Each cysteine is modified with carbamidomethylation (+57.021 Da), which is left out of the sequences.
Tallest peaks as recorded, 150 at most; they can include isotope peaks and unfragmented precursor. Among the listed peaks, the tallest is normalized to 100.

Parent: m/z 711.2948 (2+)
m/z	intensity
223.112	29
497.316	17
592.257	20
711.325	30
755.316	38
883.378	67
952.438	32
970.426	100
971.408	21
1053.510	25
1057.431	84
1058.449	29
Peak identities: 592.257: y5, 755.316: y6, 883.378: y8, 970.426: y9, 1057.431: y10
Ranked matches: {"GGSYSSGAYQDDSK": "90%"}
Mass error: +0.5 ppm; Cleavages seen: 5 of 13; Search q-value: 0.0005; Source protein: Uncharacterized protein (RvY_09023, A0A1D1VH32); Protein's organism: Ramazzottius varieornatus; Observed mass: 1420.575 Da

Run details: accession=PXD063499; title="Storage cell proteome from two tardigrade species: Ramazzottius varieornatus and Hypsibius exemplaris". Species in the dataset: Ramazzottius varieornatus and Hypsibius exemplaris. Experimental condition: material: storage cells; treatment: starved 48 h. The digest was prepared with trypsin. Run on Orbitrap Exploris 480, fragmented with HCD.